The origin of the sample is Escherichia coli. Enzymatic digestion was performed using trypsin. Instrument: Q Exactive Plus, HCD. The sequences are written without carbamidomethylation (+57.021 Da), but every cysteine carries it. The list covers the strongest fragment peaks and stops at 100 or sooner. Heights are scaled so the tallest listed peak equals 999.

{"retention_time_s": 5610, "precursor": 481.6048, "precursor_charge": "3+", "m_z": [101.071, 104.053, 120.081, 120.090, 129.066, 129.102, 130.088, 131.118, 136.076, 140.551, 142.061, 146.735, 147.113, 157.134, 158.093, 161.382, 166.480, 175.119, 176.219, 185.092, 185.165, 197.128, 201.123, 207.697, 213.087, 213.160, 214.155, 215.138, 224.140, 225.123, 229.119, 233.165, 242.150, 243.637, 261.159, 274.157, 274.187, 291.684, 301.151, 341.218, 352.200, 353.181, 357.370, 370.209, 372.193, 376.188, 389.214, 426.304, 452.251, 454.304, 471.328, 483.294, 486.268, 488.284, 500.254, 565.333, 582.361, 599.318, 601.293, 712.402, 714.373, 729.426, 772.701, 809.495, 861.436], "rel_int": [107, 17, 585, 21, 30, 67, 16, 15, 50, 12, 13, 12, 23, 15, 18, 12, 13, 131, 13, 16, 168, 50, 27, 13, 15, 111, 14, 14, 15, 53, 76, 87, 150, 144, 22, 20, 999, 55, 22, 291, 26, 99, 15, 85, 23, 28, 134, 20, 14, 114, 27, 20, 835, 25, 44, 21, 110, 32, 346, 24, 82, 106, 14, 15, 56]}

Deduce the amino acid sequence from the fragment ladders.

A precursor at m/z 481.6048 with charge 3+ means a neutral mass of 1441.793 Da.

Series: y; read from: C-terminus; start: water plus a proton (19.018):
y1 175.119: +156.101 = R
y2 274.187: +99.068 = V
y3 389.214: +115.027 = D
y4 486.268: +97.054 = P
y5 601.293: +115.025 = D
y6 714.373: +113.080 = L/I
Remainder from the last y ion to MH+: 728.43 = a gap, left open

b ladder, starting at 1.007 for a proton, read from the N-terminus:
b2 213.160: +212.153 = a gap that fits L/I + V (order open)
b3 341.218: +128.058 = Q
b4 454.304: +113.086 = L/I
b5 582.361: +128.057 = Q
b6 729.426: +147.065 = F

What the steps support is [212.153 Da]QLQFLDPDVR; they leave the rest open. I and L are not distinguished.

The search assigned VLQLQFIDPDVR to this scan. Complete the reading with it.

212.153 = VL (calculated 212.152)
Peptide mass: 1441.793 Da (calculated).

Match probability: 99%
Fragment annotation: 175.119 is y1; 274.187 is y2; 389.214 is y3; 486.268 is y4; 243.637 is y4++; 601.293 is y5; 301.151 is y5++; 714.373 is y6; 213.160 is b2; 341.218 is b3; 454.304 is b4; 582.361 is b5; 729.426 is b6; 158.093 is y1-NH3; 565.333 is b5-NH3; 712.402 is b6-NH3; 185.165 is a2; 426.304 is a4; 185.092 is int. DP-CO; 201.123 is int. ID-CO; 213.087 is int. DP; 214.155 is int. LQ-CO; 229.119 is int. ID; 233.165 is int. FI-CO; 242.150 is int. LQ; 261.159 is int. FI; 370.209 is int. QLQ; 376.188 is int. FID; 483.294 is int. LQLQ; 101.071 is imm(Q); 120.081 is imm(F)